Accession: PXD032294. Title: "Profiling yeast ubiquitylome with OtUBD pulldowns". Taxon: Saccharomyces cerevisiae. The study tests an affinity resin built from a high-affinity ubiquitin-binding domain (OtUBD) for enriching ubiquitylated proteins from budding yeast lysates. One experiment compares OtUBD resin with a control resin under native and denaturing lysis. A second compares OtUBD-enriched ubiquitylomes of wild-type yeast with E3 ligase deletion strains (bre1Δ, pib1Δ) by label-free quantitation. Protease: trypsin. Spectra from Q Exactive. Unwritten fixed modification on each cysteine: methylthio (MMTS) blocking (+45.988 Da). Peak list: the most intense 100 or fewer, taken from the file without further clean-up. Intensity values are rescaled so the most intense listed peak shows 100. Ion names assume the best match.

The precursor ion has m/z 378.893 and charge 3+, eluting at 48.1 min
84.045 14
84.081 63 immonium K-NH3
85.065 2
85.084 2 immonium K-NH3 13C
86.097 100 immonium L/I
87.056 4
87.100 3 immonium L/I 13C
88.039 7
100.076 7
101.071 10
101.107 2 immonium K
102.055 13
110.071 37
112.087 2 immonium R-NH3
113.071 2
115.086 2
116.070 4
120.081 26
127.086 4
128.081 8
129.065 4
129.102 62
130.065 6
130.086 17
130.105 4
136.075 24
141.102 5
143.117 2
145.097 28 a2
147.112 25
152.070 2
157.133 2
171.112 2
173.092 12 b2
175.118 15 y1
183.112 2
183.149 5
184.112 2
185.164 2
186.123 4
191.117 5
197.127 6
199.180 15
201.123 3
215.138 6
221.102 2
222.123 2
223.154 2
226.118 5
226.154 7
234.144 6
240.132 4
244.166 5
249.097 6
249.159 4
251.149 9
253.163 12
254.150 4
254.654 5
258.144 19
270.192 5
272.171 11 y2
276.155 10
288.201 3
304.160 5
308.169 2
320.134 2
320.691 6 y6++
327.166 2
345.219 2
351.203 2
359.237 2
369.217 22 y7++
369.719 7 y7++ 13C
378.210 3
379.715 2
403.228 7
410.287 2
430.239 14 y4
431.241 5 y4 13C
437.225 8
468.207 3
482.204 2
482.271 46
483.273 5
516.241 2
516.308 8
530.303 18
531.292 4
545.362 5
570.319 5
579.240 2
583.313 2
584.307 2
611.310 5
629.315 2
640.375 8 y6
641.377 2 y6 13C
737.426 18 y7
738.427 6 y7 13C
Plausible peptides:
#1 TAPKPPISAPR (confidence 0.99)
Elemental formula: C51H87N15O14 | Explained intensity: 35% | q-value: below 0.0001 | From protein: Serine/threonine-protein kinase CLA4 (CLA4, P48562) | Species: Saccharomyces cerevisiae